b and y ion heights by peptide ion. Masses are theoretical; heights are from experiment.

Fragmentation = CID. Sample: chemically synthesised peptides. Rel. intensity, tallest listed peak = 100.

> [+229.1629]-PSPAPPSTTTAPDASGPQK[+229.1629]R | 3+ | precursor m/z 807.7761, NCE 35
- 379.248 (1) <y4 2+>
- 407.758 (3) <y5 2+>
- 414.255 (16) <b2>
- 451.274 (3) <y6 2+>
- 486.793 (100) <y7 2+>
- 511.308 (2) <b3>
- 532.377 (2) <y2>
- 544.307 (1) <y8 2+>
- 582.345 (65) <b4>
- 592.833 (27) <y9 2+>
- 628.351 (10) <y10 2+>
- 679.398 (9) <b5>
- 729.399 (5) <y12 2+>
- 757.488 (7) <y4>
- 776.450 (3) <b6>
- 779.923 (7) <y13 2+>
- 814.510 (7) <y5>
- 823.439 (4) <y14 2+>
- 863.482 (7) <b7>
- 871.965 (10) <y15 2+>
- 901.542 (7) <y6>
- 920.492 (89) <y16 2+>
- 956.010 (5) <y17 2+>
- 964.530 (6) <b8>
- 972.579 (21) <y7>
- 1004.537 (40) <y18 2+>
- 1048.053 (4) <y19 2+>
- 1065.578 (3) <b9>
- 1087.606 (8) <y8>
- 1124.105 (14) <b19 2+>
- 1166.625 (5) <b10>
- 1184.658 (42) <y9>
- 1237.663 (12) <b11>
- 1255.696 (6) <y10>
- 1356.743 (3) <y11>
- 1449.742 (20) <b13>
- 1457.791 (3) <y12>
- 1742.923 (1) <y15>
- 1839.976 (1) <y16>

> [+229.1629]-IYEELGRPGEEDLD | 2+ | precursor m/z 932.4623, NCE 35
- 343.254 (56) <b1>
- 506.318 (33) <b2>
- 545.808 (33) <b7 2+>
- 635.360 (56) <b3>
- 687.367 (89) <b10 2+>
- 751.888 (67) <b11 2+>
- 761.339 (56) <y13 2+>
- 764.403 (89) <b4>
- 774.315 (100) <y7>
- 865.944 (11) <b13 2+>
- 877.487 (44) <b5>
- 987.438 (33) <y9>
- 1090.609 (56) <b7>
- 1100.522 (44) <y10>
- 1229.564 (22) <y11>
- 1358.607 (11) <y12>
- 1521.670 (22) <y13>

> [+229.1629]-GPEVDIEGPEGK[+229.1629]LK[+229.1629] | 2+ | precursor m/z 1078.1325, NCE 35
- 376.276 (7) <y1>
- 384.244 (1) <b2>
- 489.360 (6) <y2>
- 513.287 (23) <b3>
- 593.882 (6) <y7 2+>
- 612.355 (12) <b4>
- 658.403 (2) <y8 2+>
- 714.945 (20) <y9 2+>
- 727.382 (100) <b5>
- 772.458 (3) <y10 2+>
- 821.993 (5) <y11 2+>
- 833.956 (15) <b12 2+>
- 840.466 (19) <b6>
- 846.618 (5) <y3>
- 890.498 (14) <b13 2+>
- 903.639 (45) <y4>
- 935.040 (21) <y13 2+>
- 969.509 (58) <b7>
- 1026.531 (16) <b8>
- 1032.682 (7) <y5>
- 1123.583 (1) <b9>
- 1129.734 (16) <y6>
- 1186.756 (80) <y7>
- 1252.626 (22) <b10>
- 1309.647 (3) <b11>
- 1315.799 (22) <y8>
- 1428.883 (56) <y9>
- 1543.910 (13) <y10>
- 1642.978 (7) <y11>
- 1666.905 (6) <b12>
- 1772.021 (1) <y12>
- 1779.989 (6) <b13>
- 1869.073 (4) <y13>

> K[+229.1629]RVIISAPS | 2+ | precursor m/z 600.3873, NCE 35
- 203.103 (29) <y2>
- 274.140 (5) <y3>
- 363.763 (9) <b4 2+>
- 420.305 (12) <b5 2+>
- 421.758 (2) <y8 2+>
- 463.821 (32) <b6 2+>
- 474.256 (7) <y5>
- 499.340 (93) <b7 2+>
- 514.366 (4) <b2>
- 547.866 (100) <b8 2+>
- 587.340 (3) <y6>
- 726.519 (3) <b4>
- 839.603 (9) <b5>
- 842.509 (2) <y8>
- 926.635 (13) <b6>
- 997.672 (51) <b7>
- 1094.725 (2) <b8>

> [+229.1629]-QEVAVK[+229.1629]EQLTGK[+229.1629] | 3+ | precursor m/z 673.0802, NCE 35
- 358.229 (20) <b1>
- 376.276 (13) <y1>
- 433.297 (34) <y2>
- 487.271 (53) <b2>
- 534.345 (61) <y3>
- 557.355 (55) <b6 2+>
- 586.340 (27) <b3>
- 621.877 (100) <b7 2+>
- 631.398 (35) <y7 2+>
- 647.429 (38) <y4>
- 657.377 (25) <b4>
- 680.932 (15) <y8 2+>
- 685.906 (73) <b8 2+>
- 716.450 (50) <y9 2+>
- 742.448 (59) <b9 2+>
- 756.445 (31) <b5>
- 765.985 (93) <y10 2+>
- 775.488 (33) <y5>
- 792.972 (34) <b10 2+>
- 821.482 (22) <b11 2+>
- 830.506 (88) <y11 2+>
- 904.530 (22) <y6>
- 1113.703 (2) <b6>
- 1242.746 (2) <b7>
- 1261.788 (3) <y7>
- 1483.888 (2) <b9>

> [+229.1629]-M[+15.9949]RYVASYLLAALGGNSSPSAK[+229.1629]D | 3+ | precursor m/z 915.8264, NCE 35
- 373.716 (3) <y5 2+>
- 477.257 (1) <b6 2+>
- 491.303 (8) <y2>
- 558.789 (6) <b7 2+>
- 562.340 (5) <y3>
- 574.791 (2) <y10 2+>
- 615.331 (20) <b8 2+>
- 631.333 (9) <y11 2+>
- 649.372 (7) <y4>
- 666.852 (4) <y12 2+>
- 671.873 (40) <b9 2+>
- 702.370 (2) <y13 2+>
- 707.392 (55) <b10 2+>
- 742.910 (100) <b11 2+>
- 746.425 (84) <y5>
- 758.912 (2) <y14 2+>
- 795.438 (15) <b4>
- 799.452 (79) <b12 2+>
- 815.454 (3) <y15 2+>
- 827.963 (35) <b13 2+>
- 833.457 (38) <y6>
- 856.474 (32) <b14 2+>
- 866.476 (6) <b5>
- 896.986 (7) <y16 2+>
- 920.489 (9) <y7>
- 940.502 (1) <y17 2+>
- 953.508 (3) <b6>
- 957.011 (24) <b16 2+>
- 976.020 (2) <y18 2+>
- 1000.527 (75) <b17 2+>
- 1034.532 (18) <y8>
- 1049.054 (1) <b18 2+>
- 1091.553 (30) <y9>
- 1092.570 (18) <b19 2+>
- 1107.086 (1) <y20 2+>
- 1116.571 (3) <b7>
- 1128.088 (8) <b20 2+>
- 1148.574 (77) <y10>
- 1185.137 (6) <y21 2+>
- 1229.655 (6) <b8>
- 1261.659 (17) <y11>
- 1332.696 (9) <y12>
- 1342.739 (4) <b9>
- 1403.733 (4) <y13>
- 1413.776 (5) <b10>
- 1484.813 (6) <b11>
- 1516.817 (1) <y14>
- 1597.897 (4) <b12>
- 1654.919 (2) <b13>

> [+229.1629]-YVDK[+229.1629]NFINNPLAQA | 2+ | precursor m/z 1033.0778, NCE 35
- 393.234 (3) <b1>
- 492.302 (3) <b2>
- 499.287 (8) <y5>
- 607.329 (21) <b3>
- 613.330 (4) <y6>
- 669.895 (5) <b7 2+>
- 727.373 (15) <y7>
- 783.938 (64) <b9 2+>
- 787.430 (1) <y12 2+>
- 832.464 (16) <b10 2+>
- 840.457 (1) <y8>
- 889.006 (74) <b11 2+>
- 924.525 (100) <b12 2+>
- 964.587 (4) <b4>
- 987.526 (6) <y9>
- 988.554 (90) <b13 2+>
- 1078.630 (5) <b5>
- 1225.698 (5) <b6>
- 1338.782 (14) <b7>
- 1452.825 (8) <b8>
- 1458.827 (11) <y11>
- 1566.868 (17) <b9>
- 1573.854 (1) <y12>
- 1777.005 (1) <b11>
- 1848.042 (1) <b12>

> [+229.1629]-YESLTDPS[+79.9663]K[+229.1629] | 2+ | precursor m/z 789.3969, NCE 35
- 376.276 (7) <y1>
- 522.276 (3) <b2>
- 543.274 (20) <y2>
- 640.327 (37) <y3>
- 722.392 (2) <b4>
- 755.354 (2) <y4>
- 823.440 (1) <b5>
- 938.467 (100) <b6>
- 1056.518 (2) <y7>

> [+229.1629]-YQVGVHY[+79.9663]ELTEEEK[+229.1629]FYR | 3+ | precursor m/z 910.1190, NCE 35
- 338.182 (5) <y2>
- 393.234 (23) <b1>
- 421.758 (29) <y4 2+>
- 457.258 (27) <b6 2+>
- 485.251 (12) <y3>
- 486.279 (22) <y5 2+>
- 521.292 (38) <b2>
- 550.801 (26) <y6 2+>
- 578.773 (27) <b7 2+>
- 615.322 (15) <y7 2+>
- 620.361 (24) <b3>
- 643.294 (50) <b8 2+>
- 665.846 (9) <y8 2+>
- 677.382 (30) <b4>
- 699.836 (8) <b9 2+>
- 722.388 (41) <y9 2+>
- 750.360 (14) <b10 2+>
- 776.450 (40) <b5>
- 786.909 (16) <y10 2+>
- 814.882 (11) <b11 2+>
- 842.509 (21) <y4>
- 879.403 (100) <b12 2+>
- 913.509 (5) <b6>
- 943.924 (15) <b13 2+>
- 971.551 (10) <y5>
- 976.953 (16) <y12 2+>
- 1026.487 (15) <y13 2+>
- 1054.998 (82) <y14 2+>
- 1100.594 (15) <y6>
- 1104.532 (55) <y15 2+>
- 1122.553 (13) <b14 2+>
- 1156.539 (26) <b7>
- 1168.562 (9) <y16 2+>
- 1196.087 (25) <b15 2+>
- 1229.636 (38) <y7>
- 1277.619 (62) <b16 2+>
- 1285.582 (15) <b8>
- 1330.684 (12) <y8>
- 1398.666 (6) <b9>
- 1443.768 (30) <y9>
- 1499.713 (1) <b10>
- 1572.811 (8) <y10>
- 1628.756 (7) <b11>
- 1757.798 (5) <b12>
- 1815.840 (1) <y11>
- 1886.841 (5) <b13>
- 1952.899 (1) <y12>

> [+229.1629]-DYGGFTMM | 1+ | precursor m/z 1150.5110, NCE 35
- 345.197 (9) <b1>
- 508.260 (15) <b2>
- 565.282 (14) <b3>
- 622.303 (24) <b4>
- 643.258 (4) <y6>
- 769.372 (52) <b5>
- 806.321 (4) <y7>
- 870.419 (85) <b6>
- 1001.460 (100) <b7>

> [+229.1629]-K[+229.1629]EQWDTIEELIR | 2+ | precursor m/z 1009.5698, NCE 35
- 288.203 (1) <y2>
- 401.287 (11) <y3>
- 530.330 (23) <y4>
- 587.428 (25) <b1>
- 623.845 (8) <b6 2+>
- 651.838 (1) <y10 2+>
- 659.372 (6) <y5>
- 680.387 (12) <b7 2+>
- 716.471 (22) <b2>
- 744.909 (6) <b8 2+>
- 772.456 (8) <y6>
- 809.430 (54) <b9 2+>
- 844.529 (17) <b3>
- 865.972 (8) <b10 2+>
- 873.504 (100) <y7>
- 922.514 (30) <b11 2+>
- 988.531 (65) <y8>
- 1030.609 (7) <b4>
- 1145.635 (81) <b5>
- 1174.610 (7) <y9>
- 1246.683 (4) <b6>
- 1302.669 (10) <y10>
- 1359.767 (5) <b7>
- 1431.711 (5) <y11>
- 1488.810 (7) <b8>
- 1617.852 (5) <b9>
- 1844.021 (6) <b11>

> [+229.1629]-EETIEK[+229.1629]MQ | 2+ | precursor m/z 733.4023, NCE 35
- 359.213 (6) <b1>
- 488.255 (3) <b2>
- 489.778 (10) <y6 2+>
- 554.299 (6) <y7 2+>
- 589.303 (3) <b3>
- 594.847 (5) <b6 2+>
- 635.375 (4) <y3>
- 660.368 (9) <b7 2+>
- 702.387 (100) <b4>
- 831.430 (36) <b5>
- 877.501 (67) <y5>
- 978.549 (11) <y6>
- 1188.688 (7) <b6>

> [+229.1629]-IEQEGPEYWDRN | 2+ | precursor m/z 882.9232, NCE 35
- 289.162 (20) <y2>
- 343.254 (16) <b1>
- 404.189 (3) <y3>
- 441.691 (1) <y6 2+>
- 472.297 (40) <b2>
- 590.268 (9) <y4>
- 600.355 (29) <b3>
- 711.800 (2) <y11 2+>
- 729.398 (100) <b4>
- 753.331 (50) <y5>
- 786.419 (33) <b5>
- 816.896 (67) <b11 2+>
- 979.427 (17) <y7>
- 1012.515 (73) <b7>
- 1036.448 (92) <y8>
- 1165.491 (14) <y9>
- 1175.578 (34) <b8>
- 1293.549 (22) <y10>
- 1361.657 (14) <b9>
- 1422.592 (28) <y11>
- 1476.684 (60) <b10>

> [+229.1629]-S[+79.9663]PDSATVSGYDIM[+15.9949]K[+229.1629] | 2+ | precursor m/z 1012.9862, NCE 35
- 376.276 (50) <y1>
- 397.169 (46) <b1>
- 494.221 (7) <b2>
- 523.311 (9) <y2>
- 529.773 (21) <y7 2+>
- 579.307 (9) <y8 2+>
- 609.248 (91) <b3>
- 636.395 (39) <y3>
- 665.350 (4) <y10 2+>
- 696.280 (12) <b4>
- 708.866 (8) <y11 2+>
- 751.422 (17) <y4>
- 766.379 (9) <y12 2+>
- 767.317 (12) <b5>
- 814.906 (7) <y13 2+>
- 868.365 (13) <b6>
- 914.485 (29) <y5>
- 967.434 (40) <b7>
- 971.507 (100) <y6>
- 1054.466 (9) <b8>
- 1058.539 (51) <y7>
- 1111.487 (7) <b9>
- 1157.607 (17) <y8>
- 1258.655 (20) <y9>
- 1274.550 (13) <b10>
- 1329.692 (14) <y10>
- 1389.577 (30) <b11>
- 1416.724 (53) <y11>
- 1502.661 (6) <b12>
- 1531.751 (1) <y12>
- 1628.804 (40) <y13>
- 1649.697 (7) <b13>